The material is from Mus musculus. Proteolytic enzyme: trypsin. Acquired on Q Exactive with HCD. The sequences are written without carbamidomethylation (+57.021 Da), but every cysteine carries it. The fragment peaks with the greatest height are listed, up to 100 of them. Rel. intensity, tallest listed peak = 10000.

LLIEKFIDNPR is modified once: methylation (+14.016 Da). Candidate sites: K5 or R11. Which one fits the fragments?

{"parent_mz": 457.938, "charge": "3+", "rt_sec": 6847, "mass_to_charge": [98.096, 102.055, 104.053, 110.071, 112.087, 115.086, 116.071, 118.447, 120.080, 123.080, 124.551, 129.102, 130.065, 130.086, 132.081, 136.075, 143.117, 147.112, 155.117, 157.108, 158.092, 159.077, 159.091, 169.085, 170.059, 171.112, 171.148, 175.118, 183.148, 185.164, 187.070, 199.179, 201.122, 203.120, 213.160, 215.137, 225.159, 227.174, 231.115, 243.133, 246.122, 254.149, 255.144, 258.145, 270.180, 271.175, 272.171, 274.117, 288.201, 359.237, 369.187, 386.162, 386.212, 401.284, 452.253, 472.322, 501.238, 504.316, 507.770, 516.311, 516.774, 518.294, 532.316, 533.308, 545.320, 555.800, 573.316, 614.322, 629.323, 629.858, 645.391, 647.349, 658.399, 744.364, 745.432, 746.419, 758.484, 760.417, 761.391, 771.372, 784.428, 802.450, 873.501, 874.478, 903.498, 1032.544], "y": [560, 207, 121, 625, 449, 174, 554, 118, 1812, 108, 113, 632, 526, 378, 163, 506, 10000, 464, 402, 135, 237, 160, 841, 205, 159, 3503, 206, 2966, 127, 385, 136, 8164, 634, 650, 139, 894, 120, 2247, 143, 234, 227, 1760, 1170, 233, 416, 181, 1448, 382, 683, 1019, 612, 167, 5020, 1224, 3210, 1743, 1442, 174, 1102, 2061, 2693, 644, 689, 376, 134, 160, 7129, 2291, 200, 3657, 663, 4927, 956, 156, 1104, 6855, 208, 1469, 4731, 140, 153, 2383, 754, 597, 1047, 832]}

K5 bears the modification, and the peptide is LLIEK(+14.02)FIDNPR. The ion evidence from y(1) at 175.118, y(3) at 386.212 and y(6) at 761.391 matches a modified K5 and not a modification on R11.

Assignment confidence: good
Assignments:
immonium E	102.06
immonium R-NH3	112.09
immonium F	120.08
y(1)-H2O	157.11
y(1)-NH3	158.09
y(1)	175.12
a(2)	199.18
int. IE-CO	215.14
b(2)	227.17
int. IE	243.13
y(2)-NH3	255.14
y(2)	272.17
y(3)-NH3	369.19
y(3)	386.21
y(7)++	452.25
y(4)	501.24
y(8)-H2O++	507.77
y(8)++	516.77
int. K(+14.02)FID	518.29
y(9)++	573.32
y(5)	614.32
y(10)++	629.86
y(6)-NH3	744.36
b(6)	758.48
y(6)	761.39
y(7)	903.50
y(8)	1032.54